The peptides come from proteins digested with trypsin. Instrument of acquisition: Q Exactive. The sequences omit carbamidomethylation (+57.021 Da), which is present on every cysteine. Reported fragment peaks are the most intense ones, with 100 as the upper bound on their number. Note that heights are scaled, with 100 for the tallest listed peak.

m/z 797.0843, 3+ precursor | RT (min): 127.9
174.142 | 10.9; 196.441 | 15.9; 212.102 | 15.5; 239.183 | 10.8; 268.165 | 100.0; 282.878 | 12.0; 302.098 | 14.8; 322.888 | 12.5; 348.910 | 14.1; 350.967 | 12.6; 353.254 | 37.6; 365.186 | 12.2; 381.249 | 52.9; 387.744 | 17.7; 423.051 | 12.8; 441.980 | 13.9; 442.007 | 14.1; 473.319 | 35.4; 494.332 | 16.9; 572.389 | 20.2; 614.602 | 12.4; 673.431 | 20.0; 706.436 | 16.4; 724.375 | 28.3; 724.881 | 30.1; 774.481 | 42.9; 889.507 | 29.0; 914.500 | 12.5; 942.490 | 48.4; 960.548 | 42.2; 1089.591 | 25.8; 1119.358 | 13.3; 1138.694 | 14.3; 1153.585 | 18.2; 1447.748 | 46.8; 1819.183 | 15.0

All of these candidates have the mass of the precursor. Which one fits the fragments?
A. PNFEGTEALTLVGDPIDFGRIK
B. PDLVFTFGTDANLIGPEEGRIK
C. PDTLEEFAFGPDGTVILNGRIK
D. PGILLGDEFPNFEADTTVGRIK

The answer is PGILLGDEFPNFEADTTVGRIK, option D.

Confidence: high, 99%
Peak identities:
  473.319 y4
  572.389 y5
  673.431 y6
  774.481 y7
  387.744 y7^2
  889.507 y8
  960.548 y9
  1089.591 y10
  1447.748 y13
  724.375 y13^2
  268.165 b3
  381.249 b4
  494.332 b5
  942.490 b9
  1153.585 b11
  353.254 a4
  914.500 a9
  212.102 int. PN
  302.098 int. GDE
  724.881 y13^2 13C